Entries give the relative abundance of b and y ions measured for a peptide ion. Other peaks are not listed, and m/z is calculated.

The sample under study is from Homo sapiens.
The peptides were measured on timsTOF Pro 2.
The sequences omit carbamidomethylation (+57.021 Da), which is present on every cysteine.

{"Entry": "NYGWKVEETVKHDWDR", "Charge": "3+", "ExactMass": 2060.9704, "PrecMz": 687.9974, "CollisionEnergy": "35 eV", "peaks": {"278.114": [82, "b2"], "364.659": [55, "y5(2+)"], "428.707": [96, "y6(2+)"], "476.225": [100, "y3"], "478.241": [75, "y7(2+)"], "521.214": [61, "b4"], "528.765": [79, "y8(2+)"], "591.252": [79, "y4"], "649.309": [97, "b5"], "657.807": [65, "y10(2+)"], "707.341": [68, "y11(2+)"], "728.311": [66, "y5"], "748.378": [67, "b6"], "771.389": [95, "y12(2+)"], "793.884": [92, "b13(2+)"], "856.406": [72, "y6"], "864.429": [53, "y13(2+)"], "877.420": [8, "b7"], "892.939": [66, "y14(2+)"], "944.437": [80, "b15(2+)"], "955.474": [52, "y7"], "1107.510": [39, "b9"], "1185.565": [66, "y9"], "1206.579": [65, "b10"], "1314.607": [50, "y10"], "1334.674": [36, "b11"], "1413.676": [8, "y11"]}}

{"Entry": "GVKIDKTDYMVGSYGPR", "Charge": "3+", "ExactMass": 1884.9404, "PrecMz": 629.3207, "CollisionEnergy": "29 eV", "peaks": {"329.193": [35, "y3"], "371.727": [33, "b7(2+)"], "398.276": [10, "b4"], "429.240": [40, "b8(2+)"], "433.713": [26, "y8(2+)"], "492.257": [66, "y4"], "510.772": [59, "b9(2+)"], "513.303": [60, "b5"], "576.292": [45, "b10(2+)"], "579.289": [29, "y5"], "623.282": [27, "y11(2+)"], "625.826": [62, "b11(2+)"], "636.310": [100, "y6"], "641.398": [5, "b6"], "654.337": [41, "b12(2+)"], "735.378": [42, "y7"], "744.843": [40, "y13(2+)"], "779.385": [39, "b14(2+)"], "801.385": [52, "y14(2+)"], "857.473": [4, "b8"], "865.433": [45, "y15(2+)"], "866.419": [48, "y8"], "1020.536": [16, "b9"], "1029.482": [25, "y9"], "1144.509": [28, "y10"], "1151.577": [32, "b10"], "1245.557": [40, "y11"], "1250.645": [17, "b11"]}}

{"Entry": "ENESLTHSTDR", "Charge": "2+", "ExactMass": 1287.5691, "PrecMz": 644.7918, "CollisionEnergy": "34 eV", "peaks": {"615.284": [26, "y5"], "716.332": [100, "y6"], "829.416": [26, "y7"], "916.448": [76, "y8"], "1045.491": [43, "y9"]}}

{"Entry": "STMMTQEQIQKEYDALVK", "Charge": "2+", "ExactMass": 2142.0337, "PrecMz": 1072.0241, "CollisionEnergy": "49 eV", "peaks": {"359.265": [55, "y3"], "430.302": [70, "y4"], "545.329": [100, "y5"], "680.274": [75, "b6"], "809.317": [51, "b7"], "1050.459": [69, "b9"], "1093.589": [71, "y9"], "1178.518": [41, "b10"], "1206.673": [73, "y10"], "1334.731": [74, "y11"]}}

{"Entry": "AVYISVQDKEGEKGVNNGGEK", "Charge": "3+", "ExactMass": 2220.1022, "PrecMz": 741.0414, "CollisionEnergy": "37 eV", "peaks": {"334.176": [58, "b3"], "447.260": [43, "b4"], "516.259": [74, "y10(2+)"], "609.291": [100, "y12(2+)"], "660.328": [44, "b12(2+)"], "717.353": [38, "y7"], "774.374": [26, "y8"], "794.882": [44, "y15(2+)"], "844.416": [55, "y16(2+)"], "887.932": [88, "y17(2+)"], "902.469": [33, "y9"], "944.474": [71, "y18(2+)"], "944.974": [68, "b18(2+)"], "1026.006": [72, "y19(2+)"], "1031.512": [28, "y10"], "1133.584": [42, "b10"], "1190.605": [21, "b11"], "1345.671": [14, "y13"]}}

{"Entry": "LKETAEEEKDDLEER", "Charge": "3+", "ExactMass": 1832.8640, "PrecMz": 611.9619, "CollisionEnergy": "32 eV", "peaks": {"371.229": [57, "b3"], "517.243": [39, "y8(2+)"], "546.288": [44, "y4"], "661.315": [36, "y5"], "672.356": [38, "b6"], "681.805": [40, "y11(2+)"], "732.328": [70, "y12(2+)"], "776.342": [56, "y6"], "796.850": [100, "y13(2+)"], "801.399": [16, "b7"], "860.897": [68, "y14(2+)"], "904.437": [37, "y7"], "1033.480": [32, "y8"], "1058.536": [46, "b9"]}}

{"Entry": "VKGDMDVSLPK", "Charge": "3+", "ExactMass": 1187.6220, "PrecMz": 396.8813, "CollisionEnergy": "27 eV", "peaks": {"244.166": [100, "y2"], "357.250": [48, "y3"], "400.219": [65, "b4"], "444.282": [47, "y4"], "481.237": [6, "y9(2+)"], "531.260": [26, "b5"], "543.350": [38, "y5"], "646.286": [58, "b6"], "745.355": [33, "b7"]}}

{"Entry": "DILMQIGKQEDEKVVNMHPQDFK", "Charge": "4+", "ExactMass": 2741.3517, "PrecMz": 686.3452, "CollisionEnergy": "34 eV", "peaks": {"229.118": [73, "b2"], "294.181": [84, "y2"], "342.202": [45, "b3"], "473.243": [77, "b4"], "601.301": [59, "b5"], "607.803": [73, "y10(2+)"], "634.320": [46, "y5"], "636.319": [59, "b11(2+)"], "671.850": [82, "y11(2+)"], "714.385": [52, "b6"], "771.378": [41, "y6"], "858.406": [50, "y14(2+)"], "899.502": [62, "b8"], "920.977": [61, "b16(2+)"], "922.436": [82, "y15(2+)"], "1014.994": [100, "y17(2+)"], "1016.462": [26, "y8"], "1027.560": [66, "b9"], "1071.536": [76, "y18(2+)"], "1115.530": [64, "y9"], "1214.599": [23, "y10"], "1271.630": [61, "b11"]}}

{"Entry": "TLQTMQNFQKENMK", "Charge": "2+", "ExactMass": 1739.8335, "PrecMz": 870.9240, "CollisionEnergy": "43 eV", "peaks": {"343.198": [89, "b3"], "392.196": [72, "y3"], "444.245": [50, "b4"], "521.239": [49, "y4"], "575.286": [61, "b5"], "649.334": [53, "y5"], "703.344": [54, "b6"], "777.392": [74, "y6"], "924.461": [35, "y7"], "964.456": [65, "b8"], "1038.504": [100, "y8"], "1092.514": [20, "b9"], "1166.562": [47, "y9"], "1220.609": [7, "b10"], "1297.603": [26, "y10"], "1349.652": [67, "b11"], "1398.650": [44, "y11"], "1526.709": [54, "y12"]}}

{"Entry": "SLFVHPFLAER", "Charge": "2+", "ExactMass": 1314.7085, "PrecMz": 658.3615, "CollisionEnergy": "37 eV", "peaks": {"201.123": [39, "b2"], "348.192": [55, "b3"], "447.260": [42, "b4"], "584.319": [30, "b5"], "635.351": [48, "y5"], "732.404": [100, "y6"], "828.440": [34, "b7"], "869.463": [75, "y7"], "941.524": [45, "b8"], "968.531": [5, "y8"], "1115.600": [27, "y9"], "1141.604": [35, "b10"]}}

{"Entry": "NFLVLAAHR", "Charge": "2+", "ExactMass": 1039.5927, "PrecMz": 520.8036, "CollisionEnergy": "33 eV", "peaks": {"262.119": [32, "b2"], "312.178": [17, "y2"], "375.203": [36, "b3"], "383.215": [18, "y3"], "454.252": [68, "y4"], "474.271": [23, "b4"], "567.336": [52, "y5"], "587.355": [14, "b5"], "658.392": [20, "b6"], "666.405": [100, "y6"], "779.489": [54, "y7"], "926.557": [10, "y8"]}}

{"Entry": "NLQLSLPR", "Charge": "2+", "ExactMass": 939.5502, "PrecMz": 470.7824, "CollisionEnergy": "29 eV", "peaks": {"272.172": [48, "y2"], "385.256": [48, "y3"], "472.288": [37, "y4"], "556.309": [35, "b5"], "585.372": [100, "y5"], "713.430": [51, "y6"], "766.446": [32, "b7"]}}